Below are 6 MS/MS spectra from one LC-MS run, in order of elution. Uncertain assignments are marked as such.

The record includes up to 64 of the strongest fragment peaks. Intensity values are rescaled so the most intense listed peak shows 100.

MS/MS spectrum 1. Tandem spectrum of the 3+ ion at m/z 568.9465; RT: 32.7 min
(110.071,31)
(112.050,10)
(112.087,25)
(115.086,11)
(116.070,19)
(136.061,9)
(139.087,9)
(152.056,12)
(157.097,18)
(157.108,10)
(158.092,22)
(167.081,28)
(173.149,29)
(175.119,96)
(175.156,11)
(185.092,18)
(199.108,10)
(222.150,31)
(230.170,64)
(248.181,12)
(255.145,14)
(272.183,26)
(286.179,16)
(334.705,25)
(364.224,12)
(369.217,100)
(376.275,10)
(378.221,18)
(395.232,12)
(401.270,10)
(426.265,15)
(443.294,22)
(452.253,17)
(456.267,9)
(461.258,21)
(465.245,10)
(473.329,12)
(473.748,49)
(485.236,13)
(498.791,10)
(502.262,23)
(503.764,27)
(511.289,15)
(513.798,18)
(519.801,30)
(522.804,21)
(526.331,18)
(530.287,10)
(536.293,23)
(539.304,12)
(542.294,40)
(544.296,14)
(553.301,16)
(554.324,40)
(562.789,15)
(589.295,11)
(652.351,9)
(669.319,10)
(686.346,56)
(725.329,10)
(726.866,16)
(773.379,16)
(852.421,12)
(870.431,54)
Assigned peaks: 175.119 = y1 +R | 502.262 = y4 +PTE | 589.295 = y5 +S | 686.346 = y6 +P | 773.379 = y7 +S | 870.431 = y8 +P | 443.294 = b2 +[TMT6plex]-GR | 222.150 = b2 2+ | 286.179 = b3 2+ +Q | 334.705 = b4 2+ +P | 157.108 = y1-H2O | 158.092 = y1-NH3 | 485.236 = y4-NH3 | 669.319 = y6-NH3 | 852.421 = y8-H2O | 426.265 = b2-NH3 | 554.324 = b3-NH3 | 369.217 = b5-H3PO4 2+ | 461.258 = b7-H3PO4 2+ | 553.301 = b9-H3PO4 2+ | 652.351 = b11-H3PO4 2+ | 536.293 = precursor-H3PO4 3+ | 157.097 = int PS-CO | 167.081 = int PS-H2O | 185.092 = int PS | 199.108 = int PT | 112.087 = imm R-NH3 | 230.170 = tag ion
Putative peptide: [TMT6plex]-GRQPS[Phospho]PSPSPTER
Match probability: 0.99
Calculated mass: 1703.8195 Da; Bonds covered: 9 of 12; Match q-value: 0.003

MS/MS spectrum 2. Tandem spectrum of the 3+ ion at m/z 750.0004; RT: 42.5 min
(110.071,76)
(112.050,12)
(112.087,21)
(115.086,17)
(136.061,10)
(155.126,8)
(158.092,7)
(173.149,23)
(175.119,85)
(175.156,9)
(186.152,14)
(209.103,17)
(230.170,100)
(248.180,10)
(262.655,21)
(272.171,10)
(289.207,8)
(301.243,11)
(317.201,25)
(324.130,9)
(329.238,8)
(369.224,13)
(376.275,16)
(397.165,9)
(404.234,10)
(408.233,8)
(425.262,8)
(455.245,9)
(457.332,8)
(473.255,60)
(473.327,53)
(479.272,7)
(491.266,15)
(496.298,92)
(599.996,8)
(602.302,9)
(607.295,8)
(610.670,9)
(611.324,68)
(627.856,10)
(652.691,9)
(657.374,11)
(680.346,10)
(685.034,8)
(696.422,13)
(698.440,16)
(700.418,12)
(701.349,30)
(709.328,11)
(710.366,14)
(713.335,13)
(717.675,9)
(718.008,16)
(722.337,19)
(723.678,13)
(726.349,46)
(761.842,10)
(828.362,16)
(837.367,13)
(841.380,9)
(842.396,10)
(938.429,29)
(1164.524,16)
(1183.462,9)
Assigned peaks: 175.119 = y1 +R | 425.262 = y3 +HL | 496.298 = y4 +A | 611.324 = y5 +D | 317.201 = b1 +[TMT6plex]-S | 404.234 = b2 +S | 158.092 = y1-NH3 | 408.233 = y3-NH3 | 479.272 = y4-NH3 | 473.255 = b3-H3PO4 | 607.295 = b9-H3PO4 2+ | 713.335 = b11-H3PO4 2+ | 289.207 = a1 | 324.130 = int DAH | 110.071 = imm H | 112.087 = imm R-NH3 | 230.170 = tag ion
Putative peptide: [TMT6plex]-SSS[Phospho]PC[Carbamidomethyl]RTPEPDNDAHLR
Match probability: 0.90
Calculated mass: 2246.9942 Da; Bonds covered: 6 of 16

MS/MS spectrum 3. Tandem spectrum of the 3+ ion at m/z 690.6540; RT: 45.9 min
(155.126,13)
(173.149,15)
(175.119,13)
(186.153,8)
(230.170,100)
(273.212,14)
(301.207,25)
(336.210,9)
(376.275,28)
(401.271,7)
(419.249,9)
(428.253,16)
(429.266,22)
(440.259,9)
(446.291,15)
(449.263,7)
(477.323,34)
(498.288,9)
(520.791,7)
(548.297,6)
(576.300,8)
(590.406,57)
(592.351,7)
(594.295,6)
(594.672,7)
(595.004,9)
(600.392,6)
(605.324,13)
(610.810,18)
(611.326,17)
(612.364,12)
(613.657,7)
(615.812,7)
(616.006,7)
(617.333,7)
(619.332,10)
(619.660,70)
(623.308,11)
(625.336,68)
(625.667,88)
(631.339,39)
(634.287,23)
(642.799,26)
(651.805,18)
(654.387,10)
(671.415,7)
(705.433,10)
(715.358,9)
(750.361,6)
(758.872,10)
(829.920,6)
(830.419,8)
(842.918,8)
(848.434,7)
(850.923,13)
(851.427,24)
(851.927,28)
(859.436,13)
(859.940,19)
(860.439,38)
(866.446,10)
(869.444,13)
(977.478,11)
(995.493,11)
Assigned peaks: 376.275 = y1 +K[TMT6plex] | 477.323 = y2 +T | 590.406 = y3 +I | 705.433 = y4 +D | 301.207 = b1 +[TMT6plex]-A | 429.266 = b2 +Q | 848.434 = y5-NH3 | 498.288 = b3-H3PO4 | 654.387 = b4-H3PO4 | 977.478 = b6-H3PO4 | 273.212 = a1 | 401.271 = a2 | 230.170 = tag ion
Putative peptide: [TMT6plex]-AQS[Phospho]RS[Phospho]REC[Carbamidomethyl]DITK[TMT6plex] via the M+1 peak
Match probability: 0.60

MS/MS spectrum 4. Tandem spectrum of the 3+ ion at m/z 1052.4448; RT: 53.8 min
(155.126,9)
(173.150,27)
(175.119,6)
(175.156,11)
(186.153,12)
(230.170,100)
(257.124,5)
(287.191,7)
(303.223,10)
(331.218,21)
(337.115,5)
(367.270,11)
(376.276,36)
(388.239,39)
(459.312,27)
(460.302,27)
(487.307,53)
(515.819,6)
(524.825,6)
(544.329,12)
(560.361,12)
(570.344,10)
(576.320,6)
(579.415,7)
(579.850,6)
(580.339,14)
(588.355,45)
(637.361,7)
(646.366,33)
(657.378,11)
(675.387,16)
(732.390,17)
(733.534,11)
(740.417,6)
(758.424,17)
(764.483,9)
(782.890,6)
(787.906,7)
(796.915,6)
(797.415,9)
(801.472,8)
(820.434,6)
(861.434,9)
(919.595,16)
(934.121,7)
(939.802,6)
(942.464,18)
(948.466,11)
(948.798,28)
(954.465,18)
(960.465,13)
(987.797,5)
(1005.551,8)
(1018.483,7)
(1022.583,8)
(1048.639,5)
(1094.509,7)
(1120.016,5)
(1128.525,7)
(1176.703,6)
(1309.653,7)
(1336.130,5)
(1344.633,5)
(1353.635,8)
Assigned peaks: 376.276 = y1 +K[TMT6plex] | 733.534 = y2 +K[TMT6plex] | 367.270 = y2 2+ | 919.595 = y4 +GE | 460.302 = y4 2+ | 1048.639 = y5 +E | 524.825 = y5 2+ | 1176.703 = y6 +Q | 646.366 = y7 2+ +D | 732.390 = y9 2+ +GD | 796.915 = y10 2+ +E | 861.434 = y11 2+ +E | 331.218 = b1 +[TMT6plex]-T | 388.239 = b2 +G | 487.307 = b3 +V | 588.355 = b4 +T | 675.387 = b5 +S | 515.819 = y5-H2O 2+ | 579.850 = y6-H2O 2+ | 580.339 = y6-NH3 2+ | 637.361 = y7-H2O 2+ | 787.906 = y10-H2O 2+ | 960.465 = y13-H3PO4 2+ | 570.344 = b4-H2O | 657.378 = b5-H2O | 758.424 = b6-H3PO4 | 303.223 = a1 | 459.312 = a3 | 560.361 = a4 | 544.329 = int GEK[TMT6plex] | 230.170 = tag ion | 797.415 = y10 2+ M+1
Putative peptide: [TMT6plex]-TGVTST[Phospho]S[Phospho]DS[Phospho]EEEGDDQEGEK[TMT6plex]K[TMT6plex]
Match probability: 0.90
Calculated mass: 3154.3126 Da; Bonds covered: 14 of 20; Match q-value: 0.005

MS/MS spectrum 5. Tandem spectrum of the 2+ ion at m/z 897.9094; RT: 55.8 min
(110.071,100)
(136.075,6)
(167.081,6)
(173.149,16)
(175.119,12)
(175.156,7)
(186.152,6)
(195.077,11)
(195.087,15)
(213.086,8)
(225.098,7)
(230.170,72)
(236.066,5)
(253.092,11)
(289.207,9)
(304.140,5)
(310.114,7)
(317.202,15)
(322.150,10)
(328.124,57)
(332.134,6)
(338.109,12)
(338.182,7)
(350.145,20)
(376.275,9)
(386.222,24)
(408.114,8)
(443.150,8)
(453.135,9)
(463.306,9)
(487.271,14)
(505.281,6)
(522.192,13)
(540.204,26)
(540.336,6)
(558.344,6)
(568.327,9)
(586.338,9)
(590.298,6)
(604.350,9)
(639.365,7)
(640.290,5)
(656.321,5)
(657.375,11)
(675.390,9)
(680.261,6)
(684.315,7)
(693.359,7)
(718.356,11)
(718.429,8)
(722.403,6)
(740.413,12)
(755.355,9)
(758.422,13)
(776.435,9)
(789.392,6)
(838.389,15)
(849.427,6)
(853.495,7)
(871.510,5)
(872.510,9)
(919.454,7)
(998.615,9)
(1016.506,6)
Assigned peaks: 328.124 = y3 +HGD | 443.150 = y4 +D | 540.204 = y5 +P | 317.202 = b1 +[TMT6plex]-S | 505.281 = b3 +ST | 604.350 = b4 +V | 675.390 = b5 +A | 776.435 = b6 +T | 310.114 = y3-H2O | 522.192 = y5-H2O | 680.261 = y7-H3PO4 | 386.222 = b2-H2O | 487.271 = b3-H2O | 586.338 = b4-H2O | 657.375 = b5-H2O | 758.422 = b6-H2O | 871.510 = b7-H2O | 289.207 = a1 | 195.087 = int HG | 213.086 = int PD | 225.098 = int DH-CO | 253.092 = int DH | 350.145 = int PDH | 110.071 = imm H | 230.170 = tag ion
Putative peptide: [TMT6plex]-SSTVATLQGT[Phospho]PDHGD
Match probability: 0.85
Lower-ranked matches: [TMT6plex]-SS[Phospho]TVATLQGTPDHGD, 0.10
Too few site-determining ions to place the modification firmly.
Calculated mass: 1793.8036 Da; Bonds covered: 8 of 14; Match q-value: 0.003

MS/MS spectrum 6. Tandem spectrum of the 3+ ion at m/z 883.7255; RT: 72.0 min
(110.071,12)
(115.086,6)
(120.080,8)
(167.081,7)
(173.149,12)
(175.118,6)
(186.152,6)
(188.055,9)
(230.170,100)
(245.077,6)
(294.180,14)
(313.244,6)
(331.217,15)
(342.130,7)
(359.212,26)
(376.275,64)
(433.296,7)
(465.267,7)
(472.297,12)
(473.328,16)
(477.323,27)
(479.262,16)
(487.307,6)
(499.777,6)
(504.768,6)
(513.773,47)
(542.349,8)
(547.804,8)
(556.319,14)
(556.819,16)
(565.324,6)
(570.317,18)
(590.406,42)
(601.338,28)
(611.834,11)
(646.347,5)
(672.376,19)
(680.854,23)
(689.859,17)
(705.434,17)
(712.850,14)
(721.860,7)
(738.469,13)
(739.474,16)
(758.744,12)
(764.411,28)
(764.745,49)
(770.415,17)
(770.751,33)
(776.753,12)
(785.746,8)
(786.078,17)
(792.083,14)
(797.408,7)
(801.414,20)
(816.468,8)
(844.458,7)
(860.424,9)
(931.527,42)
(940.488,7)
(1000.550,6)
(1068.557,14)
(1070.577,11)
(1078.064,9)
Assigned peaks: 376.275 = y1 +K[TMT6plex] | 477.323 = y2 +T | 590.406 = y3 +L | 705.434 = y4 +D | 931.527 = y6 +PE | 359.212 = b1 +[TMT6plex]-E | 472.297 = b2 +L | 601.338 = b3 +E | 672.376 = b4 +A | 801.414 = b5 +E | 479.262 = b6 2+ +R | 816.468 = y5-H2O | 1000.550 = y7-H3PO4 | 940.488 = b6-NH3 | 513.773 = b7-H3PO4 2+ | 570.317 = b8-H3PO4 2+ | 331.217 = a1 | 342.130 = int PED | 230.170 = tag ion
Putative peptide: [TMT6plex]-ELEAERS[Phospho]LM[Oxidation]S[Phospho]S[Phospho]PEDLTK[TMT6plex]
Match probability: 0.99
Calculated mass: 2648.1500 Da; Bonds covered: 11 of 16; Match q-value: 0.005

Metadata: The analysed material came from Homo sapiens. The sample: strain: HuCCT1; material: biliary tract cancer cells; extract: IMAC phosphopeptide enrichment. Proteins were cut into peptides with trypsin. The spectra were recorded on Q Exactive.